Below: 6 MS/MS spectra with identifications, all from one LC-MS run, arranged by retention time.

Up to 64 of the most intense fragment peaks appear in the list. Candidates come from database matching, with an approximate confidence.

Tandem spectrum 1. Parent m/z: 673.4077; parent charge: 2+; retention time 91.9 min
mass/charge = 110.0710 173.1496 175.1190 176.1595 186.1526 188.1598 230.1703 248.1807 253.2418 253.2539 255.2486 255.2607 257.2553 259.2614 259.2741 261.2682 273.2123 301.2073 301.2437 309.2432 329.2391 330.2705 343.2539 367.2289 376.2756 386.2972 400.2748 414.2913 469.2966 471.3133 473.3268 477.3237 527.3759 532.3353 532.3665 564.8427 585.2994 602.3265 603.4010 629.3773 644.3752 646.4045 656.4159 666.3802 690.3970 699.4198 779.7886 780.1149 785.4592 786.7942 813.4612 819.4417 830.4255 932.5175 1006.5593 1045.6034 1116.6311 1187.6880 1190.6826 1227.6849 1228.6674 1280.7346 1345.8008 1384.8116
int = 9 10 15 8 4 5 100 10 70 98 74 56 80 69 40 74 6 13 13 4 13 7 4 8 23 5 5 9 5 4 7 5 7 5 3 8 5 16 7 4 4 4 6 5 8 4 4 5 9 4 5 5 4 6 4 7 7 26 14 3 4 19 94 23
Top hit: [+229.1629]-ALLEENAK[+229.1629], 0.90
Mods: a TMT 6/10/11-plex tag on the N-terminus and a TMT 6/10/11-plex tag on K8
Monoisotopic mass: 1344.8019 Da
Observed mass: 1344.801 Da
Peak assignments: 230.1703 [tag ion]; 273.2123 [a1]; 301.2073 [b1]; 376.2756 [y1]; 386.2972 [a2]; 414.2913 [b2]; 527.3759 [b3]; 656.4159 [b4]; 690.3970 [y4]; 785.4592 [b5]; 819.4417 [y5]; 932.5175 [y6]; 1045.6034 [y7]; 1345.8008 [precursor]

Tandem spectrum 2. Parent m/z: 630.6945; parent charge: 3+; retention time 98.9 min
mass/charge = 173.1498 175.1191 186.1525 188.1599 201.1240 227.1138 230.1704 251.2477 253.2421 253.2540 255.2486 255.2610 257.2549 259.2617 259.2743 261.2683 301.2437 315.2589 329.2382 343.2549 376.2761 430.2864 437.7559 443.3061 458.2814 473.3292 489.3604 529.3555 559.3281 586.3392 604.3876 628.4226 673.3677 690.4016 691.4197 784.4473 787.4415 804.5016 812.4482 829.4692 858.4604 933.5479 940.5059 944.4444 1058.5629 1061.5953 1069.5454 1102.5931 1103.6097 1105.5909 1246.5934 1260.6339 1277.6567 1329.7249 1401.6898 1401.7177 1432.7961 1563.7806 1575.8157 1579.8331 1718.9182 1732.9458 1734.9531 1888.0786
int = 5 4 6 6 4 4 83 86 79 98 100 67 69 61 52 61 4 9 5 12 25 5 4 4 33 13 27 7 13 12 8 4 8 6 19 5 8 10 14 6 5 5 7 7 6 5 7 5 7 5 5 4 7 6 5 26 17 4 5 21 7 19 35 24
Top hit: [+229.1629]-LDQSRQELSDLK[+229.1629], 0.99
Mods: a TMT 6/10/11-plex tag on the N-terminus and a TMT 6/10/11-plex tag on K12
Monoisotopic mass: 1889.0624 Da
Observed mass: 1889.062 Da
Peak assignments: 230.1704 [tag ion]; 315.2589 [a1]; 343.2549 [b1]; 376.2761 [y1]; 430.2864 [a2]; 458.2814 [b2]; 489.3604 [y2]; 586.3392 [b3]; 604.3876 [y3]; 673.3677 [b4]; 691.4197 [y4]; 804.5016 [y5]; 812.4482 [b5-NH3]; 829.4692 [b5]; 933.5479 [y6]; 940.5059 [b6-NH3]; 1061.5953 [y7]; 1069.5454 [b7-NH3]; 1401.7177 [b10]; 1432.7961 [y10]

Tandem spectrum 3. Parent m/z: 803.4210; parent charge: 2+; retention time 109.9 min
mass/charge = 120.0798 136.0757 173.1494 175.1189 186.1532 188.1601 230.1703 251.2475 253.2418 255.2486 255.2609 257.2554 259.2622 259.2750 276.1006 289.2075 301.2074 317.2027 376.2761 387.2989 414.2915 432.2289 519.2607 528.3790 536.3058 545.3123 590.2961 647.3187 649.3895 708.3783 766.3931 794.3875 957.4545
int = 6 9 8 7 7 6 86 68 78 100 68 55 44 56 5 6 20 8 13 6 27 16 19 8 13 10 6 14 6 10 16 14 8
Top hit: [+229.1629]-SSDAGFYIC[+57.0215]K[+229.1629], 0.90
Mods: a TMT 6/10/11-plex tag on the N-terminus, carbamidomethylation on C9 and a TMT 6/10/11-plex tag on K10
Monoisotopic mass: 1604.8274 Da
Observed mass: 1604.827 Da
Peak assignments: 120.0798 [Imm-F]; 136.0757 [Imm-Y]; 230.1703 [tag ion]; 289.2075 [a1]; 317.2027 [b1]; 376.2761 [y1]; 519.2607 [b3]; 536.3058 [y2]; 590.2961 [b4]; 647.3187 [b5]; 649.3895 [y3]; 766.3931 [a6]; 794.3875 [b6]; 957.4545 [b7]

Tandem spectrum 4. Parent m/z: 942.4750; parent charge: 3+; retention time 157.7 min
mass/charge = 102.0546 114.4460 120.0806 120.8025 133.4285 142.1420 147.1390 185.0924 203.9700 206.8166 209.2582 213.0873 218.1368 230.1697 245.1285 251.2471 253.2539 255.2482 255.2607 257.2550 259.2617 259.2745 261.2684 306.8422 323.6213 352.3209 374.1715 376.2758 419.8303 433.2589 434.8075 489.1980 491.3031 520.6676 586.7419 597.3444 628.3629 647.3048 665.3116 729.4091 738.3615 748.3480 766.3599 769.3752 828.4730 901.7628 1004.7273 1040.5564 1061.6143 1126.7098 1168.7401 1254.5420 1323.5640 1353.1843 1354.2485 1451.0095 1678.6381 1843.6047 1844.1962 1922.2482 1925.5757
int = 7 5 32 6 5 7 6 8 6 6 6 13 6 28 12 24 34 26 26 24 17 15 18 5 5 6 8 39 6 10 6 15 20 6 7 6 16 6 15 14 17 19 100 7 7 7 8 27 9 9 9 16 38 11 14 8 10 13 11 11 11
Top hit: [+229.1629]-TC[+57.0215]SSTPFEDSFALIPDVTHDK[+229.1629], 0.90
Mods: a TMT 6/10/11-plex tag on the N-terminus, carbamidomethylation on C2 and a TMT 6/10/11-plex tag on K21
Monoisotopic mass: 2824.3995 Da
Observed mass: 2824.403 Da
Peak assignments: 102.0546 [Imm-E]; 120.0806 [Imm-F]; 230.1697 [tag ion]; 374.1715 [PFE internal]; 376.2758 [y1]; 489.1980 [PFED internal]; 491.3031 [y2]; 628.3629 [y3]; 647.3048 [b4-H2O]; 665.3116 [b4]; 729.4091 [y4]; 738.3615 [a5]; 748.3480 [b5-H2O]; 766.3599 [b5]; 828.4730 [y5]; 1040.5564 [y7]; 1254.5420 [b9]; 1323.5640 [b10-H2O]

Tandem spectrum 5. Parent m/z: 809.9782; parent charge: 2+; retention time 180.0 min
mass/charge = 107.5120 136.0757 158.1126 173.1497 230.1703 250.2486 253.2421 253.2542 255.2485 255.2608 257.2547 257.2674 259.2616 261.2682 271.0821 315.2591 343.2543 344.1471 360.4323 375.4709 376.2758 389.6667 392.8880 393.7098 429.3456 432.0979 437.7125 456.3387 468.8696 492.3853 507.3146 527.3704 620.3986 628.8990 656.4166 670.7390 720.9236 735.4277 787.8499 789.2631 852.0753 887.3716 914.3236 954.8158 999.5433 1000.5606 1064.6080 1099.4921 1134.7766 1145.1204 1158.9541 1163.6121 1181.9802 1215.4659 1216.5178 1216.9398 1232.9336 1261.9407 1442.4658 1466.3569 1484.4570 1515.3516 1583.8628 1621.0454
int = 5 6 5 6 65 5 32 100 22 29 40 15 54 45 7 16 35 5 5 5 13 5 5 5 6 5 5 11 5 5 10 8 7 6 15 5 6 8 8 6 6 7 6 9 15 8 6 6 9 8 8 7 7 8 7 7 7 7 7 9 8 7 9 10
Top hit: [+229.1629]-LLAEVEDIMK[+229.1629], 0.99
Mods: a TMT 6/10/11-plex tag on the N-terminus and a TMT 6/10/11-plex tag on K10
Monoisotopic mass: 1617.9417 Da
Observed mass: 1617.942 Da
Peak assignments: 230.1703 [tag ion]; 315.2591 [a1]; 343.2543 [b1]; 376.2758 [y1]; 456.3387 [b2]; 507.3146 [y2]; 527.3704 [b3]; 620.3986 [y3]; 656.4166 [b4]; 735.4277 [y4]; 999.5433 [b7]; 1163.6121 [y8]

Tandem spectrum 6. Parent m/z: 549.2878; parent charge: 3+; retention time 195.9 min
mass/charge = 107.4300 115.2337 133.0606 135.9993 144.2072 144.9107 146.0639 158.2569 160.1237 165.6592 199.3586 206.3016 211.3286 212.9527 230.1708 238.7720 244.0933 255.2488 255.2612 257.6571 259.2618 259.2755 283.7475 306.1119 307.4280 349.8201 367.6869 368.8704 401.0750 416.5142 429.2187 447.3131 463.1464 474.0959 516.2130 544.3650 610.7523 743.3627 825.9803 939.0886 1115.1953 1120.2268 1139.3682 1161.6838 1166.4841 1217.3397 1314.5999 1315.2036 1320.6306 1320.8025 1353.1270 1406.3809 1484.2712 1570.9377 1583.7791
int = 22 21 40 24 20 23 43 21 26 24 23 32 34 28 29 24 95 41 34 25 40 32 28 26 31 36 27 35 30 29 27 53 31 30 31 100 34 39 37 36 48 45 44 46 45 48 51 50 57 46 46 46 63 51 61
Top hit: [+42.0106]-MDQVMQLVDPAK[+229.1629], 0.90
Mods: acetylation on the N-terminus and a TMT 6/10/11-plex tag on K12
Monoisotopic mass: 1644.8418 Da
Observed mass: 1644.842 Da
Peak assignments: 146.0639 [a1]; 230.1708 [tag ion]; 447.3131 [y2]; 516.2130 [b4]; 544.3650 [y3]

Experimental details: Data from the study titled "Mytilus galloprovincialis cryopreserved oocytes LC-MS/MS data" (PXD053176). Sample source (organism): Mytilus galloprovincialis. Conditions of this sample: material: oocytes; multiplexed conditions: seawater control, DMSO 1.5 M, ethylene glycol 1.5 M, each cryoprotectant with flash freezing or monitored slow freezing; fraction: 4. Protease for the digest: trypsin. Instrument for these spectra: LTQ Orbitrap Elite.